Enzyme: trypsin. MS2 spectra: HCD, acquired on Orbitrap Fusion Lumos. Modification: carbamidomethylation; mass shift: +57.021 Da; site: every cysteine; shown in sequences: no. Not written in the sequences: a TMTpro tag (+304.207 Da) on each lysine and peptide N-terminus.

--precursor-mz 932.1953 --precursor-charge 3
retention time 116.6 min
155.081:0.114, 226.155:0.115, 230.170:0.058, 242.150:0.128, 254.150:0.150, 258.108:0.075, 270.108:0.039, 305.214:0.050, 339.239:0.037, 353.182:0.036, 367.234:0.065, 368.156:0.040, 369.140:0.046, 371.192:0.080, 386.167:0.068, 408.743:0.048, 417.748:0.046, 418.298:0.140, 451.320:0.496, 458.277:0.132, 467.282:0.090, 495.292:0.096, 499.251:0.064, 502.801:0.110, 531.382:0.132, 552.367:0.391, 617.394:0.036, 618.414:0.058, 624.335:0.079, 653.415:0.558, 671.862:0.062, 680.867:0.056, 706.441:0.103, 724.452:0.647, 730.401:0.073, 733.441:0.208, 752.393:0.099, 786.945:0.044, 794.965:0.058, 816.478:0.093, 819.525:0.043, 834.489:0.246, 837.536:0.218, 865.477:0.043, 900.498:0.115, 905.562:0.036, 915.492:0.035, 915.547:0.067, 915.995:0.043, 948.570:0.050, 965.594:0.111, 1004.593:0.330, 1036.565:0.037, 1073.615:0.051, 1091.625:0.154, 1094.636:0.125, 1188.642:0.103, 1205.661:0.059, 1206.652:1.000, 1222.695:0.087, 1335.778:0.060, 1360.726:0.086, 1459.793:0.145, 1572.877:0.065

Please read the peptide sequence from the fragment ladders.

The 3+ precursor at m/z 932.1953 corresponds to a neutral mass of 2793.564 Da.

The y-ion series, read from the C-terminus, with a start of 19.018 (water plus a proton):
y1 451.320: +432.302 = K(+304.21)
y2 552.367: +101.047 = T
y3 653.415: +101.048 = T
y4 724.452: +71.037 = A
y5 837.536: +113.084 = L/I
y6 965.594: +128.058 = Q
y7 1094.636: +129.042 = E
y8 1222.695: +128.059 = Q
y9 1335.778: +113.083 = L/I
What is left from the last y ion to MH+: 1458.79 = a gap, left open

From a start of one proton (1.007), the b ions read from the N-terminal end:
b1 418.298: +417.291 = L/I with the terminal +304.21
b2 531.382: +113.084 = L/I
b3 618.414: +87.032 = S
b4 733.441: +115.027 = D
b5 834.489: +101.048 = T
b7 1004.593: +170.104 = perhaps A + V, or G + L/I (order unknown)
b8 1091.625: +87.032 = S
b9 1206.652: +115.027 = D
b11 1360.726: +154.074 = perhaps G + P (order unknown)
b12 1459.793: +99.067 = V
b13 1572.877: +113.084 = L/I

Putting the steps together: LLSDT(170.104 Da)SD(154.074 Da)VLQEQLATTK. This is not a full sequence. I and L are not distinguished.

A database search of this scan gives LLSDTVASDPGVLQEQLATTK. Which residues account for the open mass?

VA weighs 170.106, for the gap of 170.104.
PG weighs 154.074, for the gap of 154.074.
Its calculated mass is 2793.562 Da, and the precursor gives 2793.564.

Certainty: 99%
What each peak is: 451.320 -> y1; 552.367 -> y2; 653.415 -> y3; 724.452 -> y4; 837.536 -> y5; 965.594 -> y6; 1094.636 -> y7; 1222.695 -> y8; 1335.778 -> y9; 794.965 -> y12^2; 418.298 -> b1; 531.382 -> b2; 618.414 -> b3; 733.441 -> b4; 834.489 -> b5; 1004.593 -> b7; 1091.625 -> b8; 1206.652 -> b9; 1360.726 -> b11; 1459.793 -> b12; 1572.877 -> b13; 706.441 -> y4-18; 819.525 -> y5-18; 948.570 -> y6-17; 1205.661 -> y8-17; 816.478 -> b5-18; 915.547 -> b6-18; 1073.615 -> b8-18; 1188.642 -> b9-18; 155.081 -> internal PG; 242.150 -> internal LQ; 254.150 -> internal PGV; 258.108 -> internal QE; 270.108 -> internal DPG; 353.182 -> internal LQE-18; 367.234 -> internal PGVL; 368.156 -> internal QEQ-18; 371.192 -> internal LQE; 386.167 -> internal QEQ; 495.292 -> internal PGVLQ; 499.251 -> internal LQEQ; 624.335 -> internal PGVLQE; 305.214 -> cleaved tag